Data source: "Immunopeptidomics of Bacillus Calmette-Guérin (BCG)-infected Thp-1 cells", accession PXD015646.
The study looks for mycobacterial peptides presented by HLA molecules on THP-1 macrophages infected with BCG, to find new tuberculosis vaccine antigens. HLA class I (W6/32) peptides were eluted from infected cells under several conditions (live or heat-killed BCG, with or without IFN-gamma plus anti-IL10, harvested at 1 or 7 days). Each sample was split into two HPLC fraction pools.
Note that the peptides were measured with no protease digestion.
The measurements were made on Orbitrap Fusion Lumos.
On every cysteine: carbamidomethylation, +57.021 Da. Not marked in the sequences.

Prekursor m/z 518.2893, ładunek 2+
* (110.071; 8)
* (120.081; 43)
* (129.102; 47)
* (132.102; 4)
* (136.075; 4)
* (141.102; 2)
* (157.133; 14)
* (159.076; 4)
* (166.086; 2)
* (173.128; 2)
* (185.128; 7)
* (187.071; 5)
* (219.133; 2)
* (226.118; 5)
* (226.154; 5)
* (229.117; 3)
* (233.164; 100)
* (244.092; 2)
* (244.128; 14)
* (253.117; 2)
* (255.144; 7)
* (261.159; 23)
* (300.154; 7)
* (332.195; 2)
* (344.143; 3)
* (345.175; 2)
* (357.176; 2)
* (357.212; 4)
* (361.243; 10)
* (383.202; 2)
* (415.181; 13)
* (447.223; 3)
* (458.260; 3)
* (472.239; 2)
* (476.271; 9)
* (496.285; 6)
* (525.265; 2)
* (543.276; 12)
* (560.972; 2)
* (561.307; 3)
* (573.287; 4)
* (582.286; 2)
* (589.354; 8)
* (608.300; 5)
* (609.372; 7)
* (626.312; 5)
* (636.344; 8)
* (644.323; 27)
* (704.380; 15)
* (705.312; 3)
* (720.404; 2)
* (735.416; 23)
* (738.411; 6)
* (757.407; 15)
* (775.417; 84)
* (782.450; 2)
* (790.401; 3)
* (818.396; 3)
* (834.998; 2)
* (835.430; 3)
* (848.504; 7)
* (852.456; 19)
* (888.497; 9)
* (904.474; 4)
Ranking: {"FIADLDKTL": 0.99}
Mods: none
Molecular formula: C48H78N10O15
Calculated monoisotopic mass: 1034.5648 Da
Precursor error: -0.7 ppm
Explained intensity: 62%
Bonds covered: 7 of 8
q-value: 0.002
From protein: Regulator of cell cycle RGCC (RGCC, Q9H4X1)
Measured neutral mass: 1034.564 Da
Identified fragments: imm. F = 120.081, y1 = 132.102, internal IA-28 = 157.133, internal AD-28 = 159.076, internal IA = 185.128, internal AD = 187.071, internal DL = 229.117, a2 = 233.164, internal DK = 244.128, b2 = 261.159, internal IAD = 300.154, b3 = 332.195, internal DLD = 344.143, internal DKT = 345.175, internal LDK = 357.212, y3 = 361.243, internal ADLD = 415.181, b4 = 447.223, y4-18 = 458.260, internal DLDK = 472.239, y4 = 476.271, y5 = 589.354, y6 = 704.380, y7-18 = 757.407, y7 = 775.417, y8 = 888.497, b8 = 904.474